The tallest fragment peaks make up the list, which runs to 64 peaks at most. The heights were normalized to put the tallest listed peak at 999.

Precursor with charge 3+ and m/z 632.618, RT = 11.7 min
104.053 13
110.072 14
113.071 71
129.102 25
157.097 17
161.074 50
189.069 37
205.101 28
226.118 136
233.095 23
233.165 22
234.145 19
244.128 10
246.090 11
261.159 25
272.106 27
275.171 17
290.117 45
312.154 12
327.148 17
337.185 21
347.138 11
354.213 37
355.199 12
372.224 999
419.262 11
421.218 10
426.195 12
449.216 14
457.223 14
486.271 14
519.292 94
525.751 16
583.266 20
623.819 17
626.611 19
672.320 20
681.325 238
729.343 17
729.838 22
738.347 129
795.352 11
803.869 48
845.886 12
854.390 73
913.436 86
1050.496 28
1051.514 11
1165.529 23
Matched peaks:
234.145: y2+
419.262: y4+
913.436: y10+
457.223: y10++
1050.496: y11+
525.751: y11++
1165.529: y12+
583.266: y12++
681.325: y14++
738.347: y15++
803.869: y16++
854.390: y17++
189.069: b2+
290.117: b3+
129.102: y1-H2O+
672.320: y14-H2O++
729.343: y15-H2O++
729.838: y15-NH3++
795.352: y16-NH3++
845.886: y17-NH3++
272.106: b3-H2O+
161.074: a2+
626.611: parent-H2O+++
312.154: internal-PVD
347.138: internal-TMN
449.216: internal-PVDH
104.053: Imm-M
110.072: Imm-H
Match: GMTMNPVDHPN[-17.0265]GGGEGKSK (moderate)
Measured neutral mass: 1894.832 Da

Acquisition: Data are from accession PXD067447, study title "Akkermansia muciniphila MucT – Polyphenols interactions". Origin (species): Akkermansia muciniphila ATCC BAA-835. Sample details: strain: MucT (ATCC BAA-835); material: cells; medium: basal medium; treatment: vehicle control; time: 12 h. The proteins had been digested by trypsin. Run on Orbitrap Exploris 480, fragmented with HCD.